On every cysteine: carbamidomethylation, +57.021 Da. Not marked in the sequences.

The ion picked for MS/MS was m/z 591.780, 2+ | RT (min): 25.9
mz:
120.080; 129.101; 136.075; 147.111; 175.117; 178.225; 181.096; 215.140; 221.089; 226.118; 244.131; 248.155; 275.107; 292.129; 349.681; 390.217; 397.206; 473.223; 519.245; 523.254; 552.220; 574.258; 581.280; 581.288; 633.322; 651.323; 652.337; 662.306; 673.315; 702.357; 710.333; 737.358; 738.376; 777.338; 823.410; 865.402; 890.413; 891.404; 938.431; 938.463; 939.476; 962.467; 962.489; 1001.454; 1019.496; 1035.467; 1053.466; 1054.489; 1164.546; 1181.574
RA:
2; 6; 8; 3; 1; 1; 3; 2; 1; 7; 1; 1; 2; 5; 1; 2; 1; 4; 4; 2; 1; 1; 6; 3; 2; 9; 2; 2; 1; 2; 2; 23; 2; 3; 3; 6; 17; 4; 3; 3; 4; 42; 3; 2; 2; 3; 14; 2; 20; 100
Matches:
* YGPQFAEQSR [0.99]
Modified residues: none
Molecular formula: C52H75N15O17
Explained intensity: 27%
Species: Drosophila melanogaster
Precursor neutral mass: 1181.545 Da
Explained peaks: imm F (120.080), imm Y (136.075), y1 (175.117), b2 (221.089), y3 (390.217), y8-NH3++ (473.223), y4 (519.245), y6 (737.358), y7 (865.402), y8 (962.467), y9 (1019.496)

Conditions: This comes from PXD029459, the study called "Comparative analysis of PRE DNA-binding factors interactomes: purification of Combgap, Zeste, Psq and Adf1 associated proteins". Source species: Drosophila melanogaster. Recorded for this sample: strain: S2 cells; material: nuclear extract; extract: immunoprecipitation eluate. Proteins were cut into peptides with trypsin. Acquisition was done on Orbitrap Fusion Lumos.